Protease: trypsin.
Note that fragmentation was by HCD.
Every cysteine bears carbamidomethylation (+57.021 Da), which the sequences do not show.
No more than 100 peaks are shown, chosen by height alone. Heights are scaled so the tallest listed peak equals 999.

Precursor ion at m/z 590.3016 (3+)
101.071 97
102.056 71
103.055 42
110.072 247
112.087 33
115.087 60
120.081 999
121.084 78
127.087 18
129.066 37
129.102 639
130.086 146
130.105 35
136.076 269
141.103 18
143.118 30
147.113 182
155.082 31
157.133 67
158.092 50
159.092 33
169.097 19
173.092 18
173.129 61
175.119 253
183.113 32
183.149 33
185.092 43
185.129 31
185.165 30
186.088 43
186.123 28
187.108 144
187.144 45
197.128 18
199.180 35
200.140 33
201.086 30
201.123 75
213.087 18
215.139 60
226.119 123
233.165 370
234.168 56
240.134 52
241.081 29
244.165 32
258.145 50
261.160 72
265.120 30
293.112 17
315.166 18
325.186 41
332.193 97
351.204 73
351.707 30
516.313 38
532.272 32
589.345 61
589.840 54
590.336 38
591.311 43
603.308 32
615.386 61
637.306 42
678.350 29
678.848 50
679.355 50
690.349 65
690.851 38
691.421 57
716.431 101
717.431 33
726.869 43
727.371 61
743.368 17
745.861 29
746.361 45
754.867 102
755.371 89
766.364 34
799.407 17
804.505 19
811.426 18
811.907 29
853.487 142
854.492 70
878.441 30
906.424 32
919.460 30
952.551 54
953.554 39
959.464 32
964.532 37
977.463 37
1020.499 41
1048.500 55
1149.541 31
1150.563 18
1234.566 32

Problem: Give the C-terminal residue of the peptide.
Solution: K, that is, lysine.

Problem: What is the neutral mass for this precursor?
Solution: The expression (m/z − 1.00728) × 3 evaluates to 1767.883 Da.

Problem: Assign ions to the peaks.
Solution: 120.081 imm. F, 129.102 y1-H2O, 233.165 a2, 136.076 imm. Y, 147.113 y1, 130.086 y1-NH3, 754.867 y13 2+, 332.193 y3, 101.071 imm. Q, 755.371 y13 2+ isotope, 121.084 imm. F isotope, 261.160 b2, 102.056 imm. E, 690.349 y12 2+, 234.168 a2 isotope, 258.145 y2-NH3, 746.361 y13-NH3 2+, 690.851 y12 2+ isotope, 130.105 y1-H2O isotope, 766.364 y7, 112.087 imm. R-NH3, 532.272 y5, 603.308 y6, 745.861 y13-H2O 2+, 315.166 y3-NH3

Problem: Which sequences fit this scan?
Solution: FLEETNRLYAAEGQK [firm]

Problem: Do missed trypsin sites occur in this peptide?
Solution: After R7; 1 in total.

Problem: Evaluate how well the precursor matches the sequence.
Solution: From the calculated m/z, 590.3003, an error of +2.2 ppm follows.

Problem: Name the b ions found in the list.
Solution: b2.

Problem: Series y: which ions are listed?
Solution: y1, y3, y5, y6, y7, y12 and y13.